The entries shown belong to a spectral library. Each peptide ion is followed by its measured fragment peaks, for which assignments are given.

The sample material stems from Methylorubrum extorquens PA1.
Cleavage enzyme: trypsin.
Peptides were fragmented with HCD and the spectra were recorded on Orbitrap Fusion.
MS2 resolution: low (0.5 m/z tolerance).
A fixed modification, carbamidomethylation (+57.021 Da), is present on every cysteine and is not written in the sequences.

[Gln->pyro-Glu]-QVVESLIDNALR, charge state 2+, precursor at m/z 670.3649
picco 175.09: 34.0 <y1>
picco 199.10: 18.3
picco 201.11: 12.5
picco 229.22: 38.3
picco 230.07: 10.1
picco 282.14: 11.6 <a3>
picco 288.18: 8.2 <y2>
picco 298.06: 10.4
picco 310.12: 54.1 <b3>
picco 312.23: 8.2
picco 324.20: 8.1
picco 340.53: 9.6
picco 359.13: 8.7 <y3>
picco 367.02: 8.3
picco 367.97: 10.6
picco 387.15: 7.8
picco 411.47: 10.9
picco 439.24: 27.5 <b4>
picco 462.30: 10.2
picco 473.40: 46.6 <y4>
picco 494.39: 7.4
picco 508.17: 21.2 <b5-H2O>
picco 526.14: 15.5 <b5>
picco 571.37: 22.9 <y5-NH3>
picco 588.36: 80.2 <y5>
picco 589.29: 17.6 <y5 isotope>
picco 621.34: 20.4 <b6-H2O>
picco 644.48: 7.9
picco 661.18: 8.5
picco 701.44: 100.0 <y6>
picco 702.41: 15.6 <y6 isotope>
picco 733.43: 15.1
picco 734.43: 12.3
picco 752.81: 9.7
picco 777.43: 8.5
picco 814.67: 23.2 <y7>
picco 815.81: 7.6 <y7 isotope>
picco 901.53: 49.5 <y8>
picco 902.56: 17.7 <y8 isotope>
picco 1030.63: 12.7 <y9>
Match probability: 0.99

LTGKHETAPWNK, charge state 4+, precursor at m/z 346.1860
picco 115.06: 14.6
picco 120.26: 22.3
picco 125.19: 25.4
picco 129.16: 100.0 <y1-H2O>
picco 130.18: 70.5
picco 142.09: 24.0
picco 147.11: 20.0 <y1>
picco 152.17: 19.3
picco 159.05: 70.7 <imm. W>
picco 160.15: 16.8
picco 169.19: 17.5
picco 170.06: 23.7
picco 175.14: 19.4
picco 187.15: 29.4 <a2>
picco 209.21: 28.4
picco 215.21: 25.9 <b2>
picco 226.07: 29.4
picco 228.15: 18.7
picco 231.22: 24.2
picco 232.13: 24.5
picco 244.14: 18.6 <a3 or y2-NH3>
picco 256.16: 28.3
picco 261.11: 65.8 <y2>
picco 267.11: 23.5
picco 272.47: 26.7
picco 273.20: 19.0
picco 284.12: 48.6
picco 299.04: 14.9
picco 302.10: 23.3
picco 318.35: 19.9
picco 319.13: 54.8
picco 327.82: 20.5
picco 340.33: 15.1
picco 349.37: 25.2
picco 354.12: 19.1
picco 371.19: 30.7 <y9+++>
picco 406.18: 18.2
picco 447.21: 27.0 <y3>
picco 624.28: 19.3
picco 725.47: 17.2
Match probability: 0.98

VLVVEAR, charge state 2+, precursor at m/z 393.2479
picco 115.29: 2.3
picco 120.15: 9.8
picco 129.17: 3.2
picco 145.17: 1.9
picco 157.19: 2.1 <y1-H2O>
picco 158.15: 4.9 <y1-NH3>
picco 171.13: 12.4
picco 175.15: 13.4 <y1>
picco 183.21: 2.6
picco 184.32: 2.8
picco 185.19: 100.0 <a2>
picco 186.35: 10.1
picco 199.14: 5.2
picco 201.14: 2.1
picco 213.13: 43.7 <b2>
picco 214.12: 4.0
picco 229.07: 8.5 <y2-NH3>
picco 246.14: 42.6 <y2>
picco 247.09: 7.0
picco 306.29: 2.4
picco 312.16: 2.8 <b3>
picco 329.14: 2.0
picco 340.21: 5.8
picco 341.11: 1.9
picco 358.18: 5.2 <y3-NH3>
picco 363.91: 3.6
picco 375.13: 14.2 <y3>
picco 376.29: 2.9 <y3 isotope>
picco 399.22: 3.3
picco 414.12: 2.0
picco 457.75: 3.7
picco 474.21: 42.2 <y4>
picco 475.33: 11.5 <y4 isotope>
picco 483.17: 2.3
picco 505.39: 2.0
picco 556.43: 2.8
picco 573.36: 99.5 <y5>
picco 574.42: 21.9 <y5 isotope>
picco 686.48: 12.8 <y6>
picco 687.65: 4.9 <y6 isotope>
Match probability: 0.90
Other candidates: VIVDLAR (confidence 0.05)

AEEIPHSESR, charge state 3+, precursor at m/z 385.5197
picco 110.21: 15.9 <imm. H>
picco 129.15: 32.9
picco 131.10: 20.9
picco 155.06: 26.9
picco 159.03: 14.0
picco 166.08: 11.7
picco 173.13: 90.9 <a2>
picco 175.10: 20.2 <y1>
picco 185.13: 14.9
picco 201.11: 22.1 <b2>
picco 207.21: 12.9
picco 215.17: 36.5
picco 226.07: 31.5
picco 235.13: 48.6
picco 259.03: 20.7
picco 262.10: 32.2 <y2>
picco 299.04: 14.3
picco 300.89: 18.6
picco 308.21: 79.2 <y5++>
picco 313.31: 25.2
picco 323.20: 11.3
picco 332.94: 25.3
picco 337.49: 13.2
picco 338.25: 14.5
picco 347.74: 24.4
picco 356.87: 100.0 <y6++>
picco 357.97: 25.4
picco 369.19: 39.7
picco 393.26: 13.1
picco 450.52: 21.2
picco 460.30: 13.4 <y4-H2O>
picco 478.36: 86.5 <y4>
picco 491.34: 21.2
picco 499.06: 23.4
picco 615.41: 35.9 <y5>
picco 616.40: 14.9 <y5 isotope>
picco 674.46: 64.4
picco 675.47: 18.6
picco 712.33: 70.8 <y6>
picco 713.50: 27.1 <y6 isotope>
Match probability: 0.99

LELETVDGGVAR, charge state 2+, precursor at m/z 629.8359
picco 120.14: 7.1
picco 129.21: 6.5
picco 169.13: 6.6
picco 175.21: 7.8 <y1>
picco 187.10: 6.8
picco 197.15: 5.7
picco 215.12: 54.7 <a2>
picco 219.43: 5.6
picco 243.09: 100.0 <b2>
picco 244.05: 8.2
picco 326.10: 4.7
picco 356.21: 18.0 <b3>
picco 372.31: 5.3
picco 378.78: 5.2
picco 387.99: 5.4
picco 402.04: 5.1
picco 420.69: 6.3
picco 443.32: 6.3
picco 455.39: 6.1
picco 457.25: 6.5 <a4>
picco 459.27: 32.3 <y5>
picco 466.08: 5.3
picco 485.30: 6.1 <b4>
picco 490.53: 4.8
picco 499.72: 12.3 <y10-H2O++>
picco 508.99: 4.8 <y10++>
picco 555.39: 4.9
picco 574.31: 64.6 <y6>
picco 621.28: 8.0
picco 622.80: 7.1
picco 662.32: 4.8
picco 673.38: 33.9 <y7>
picco 674.33: 6.7 <y7 isotope>
picco 774.51: 59.1 <y8>
picco 775.38: 6.8 <y8 isotope>
picco 885.55: 6.6 <y9-H2O>
picco 903.60: 26.7 <y9>
picco 904.46: 10.2 <y9 isotope>
picco 1016.57: 30.2 <y10>
picco 1017.61: 5.6 <y10 isotope>
Match probability: 0.99